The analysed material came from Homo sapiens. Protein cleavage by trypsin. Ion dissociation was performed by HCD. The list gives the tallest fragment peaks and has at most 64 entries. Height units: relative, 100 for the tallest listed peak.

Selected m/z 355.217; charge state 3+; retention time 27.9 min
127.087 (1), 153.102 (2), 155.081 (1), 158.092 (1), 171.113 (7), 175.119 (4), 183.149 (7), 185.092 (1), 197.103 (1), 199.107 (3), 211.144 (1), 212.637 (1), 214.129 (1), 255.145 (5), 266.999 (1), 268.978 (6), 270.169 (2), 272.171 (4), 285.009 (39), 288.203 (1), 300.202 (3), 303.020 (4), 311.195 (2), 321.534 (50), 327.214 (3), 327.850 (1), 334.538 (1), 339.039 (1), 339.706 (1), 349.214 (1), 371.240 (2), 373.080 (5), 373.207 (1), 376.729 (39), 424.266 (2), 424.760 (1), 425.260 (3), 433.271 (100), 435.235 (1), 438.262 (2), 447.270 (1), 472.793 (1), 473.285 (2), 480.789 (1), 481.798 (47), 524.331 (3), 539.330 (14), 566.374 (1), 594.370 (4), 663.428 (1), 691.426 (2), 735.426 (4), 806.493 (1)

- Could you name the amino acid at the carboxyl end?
  Arginine, i.e. R.

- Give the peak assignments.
  158.092 = y1-NH3; 171.113 = a2; 175.119 = y1; 183.149 = int PL-CO; 199.107 = b2; 211.144 = int PL; 214.129 = int GR; 255.145 = y2-NH3; 270.169 = y5 2+; 272.171 = y2; 321.534 = y9 3+; 327.214 = int LGR; 339.706 = y6-NH3 2+; 349.214 = prec-H2O 3+; 371.240 = y3; 376.729 = y7 2+; 424.266 = y4-H2O; 424.760 = y8-NH3 2+; 433.271 = y8 2+; 473.285 = y9-NH3 2+; 481.798 = y9 2+; 539.330 = y5; 735.426 = y7-NH3

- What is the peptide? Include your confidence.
  TPLGRPAVPR [0.99]